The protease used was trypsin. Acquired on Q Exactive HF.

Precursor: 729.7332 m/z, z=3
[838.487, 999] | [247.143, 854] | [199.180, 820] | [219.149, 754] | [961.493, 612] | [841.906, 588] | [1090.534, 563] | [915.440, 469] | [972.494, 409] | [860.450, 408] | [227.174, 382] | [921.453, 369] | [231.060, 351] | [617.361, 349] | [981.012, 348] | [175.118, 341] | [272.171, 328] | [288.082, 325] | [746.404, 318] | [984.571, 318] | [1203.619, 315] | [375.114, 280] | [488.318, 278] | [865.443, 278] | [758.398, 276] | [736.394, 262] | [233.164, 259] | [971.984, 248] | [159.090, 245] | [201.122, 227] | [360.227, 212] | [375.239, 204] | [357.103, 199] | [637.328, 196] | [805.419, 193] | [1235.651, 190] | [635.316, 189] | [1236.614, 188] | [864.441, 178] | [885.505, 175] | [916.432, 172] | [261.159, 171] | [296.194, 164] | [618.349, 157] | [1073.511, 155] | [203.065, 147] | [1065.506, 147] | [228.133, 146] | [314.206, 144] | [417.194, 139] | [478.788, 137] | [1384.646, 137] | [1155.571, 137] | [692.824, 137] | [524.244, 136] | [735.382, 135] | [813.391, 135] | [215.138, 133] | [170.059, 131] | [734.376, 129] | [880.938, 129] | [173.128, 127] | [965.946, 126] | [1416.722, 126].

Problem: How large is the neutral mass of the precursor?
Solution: The value is 2186.178 Da, the product of (m/z − 1.00728) and 3.

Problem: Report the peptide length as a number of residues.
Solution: 19 residues long.

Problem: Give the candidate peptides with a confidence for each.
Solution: {"LLSLTDKNVLETNEELSIR": "99%"}

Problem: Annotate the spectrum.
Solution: {"a2": 199.180, "y8": 961.493, "y9": 1090.534, "y17-NH3++": 972.494, "y7": 860.450, "b2": 227.174, "y5": 617.361, "y17++": 981.012, "y1": 175.118, "y6": 746.404, "b9": 984.571, "y10": 1203.619, "y4": 488.318, "y3": 375.239, "b8": 885.505, "b3-H2O": 296.194, "y9-NH3": 1073.511, "b3": 314.206, "SLTD internal": 417.194, "y12": 1416.722}
Probable co-eluting peptide: VFLFGGLANDSDDPKNNIPR, 3+, precursor 730.37. Ions: b2 247.143, y2 272.171, b3 360.227, y7 838.487, y10 1155.571, y12 1384.646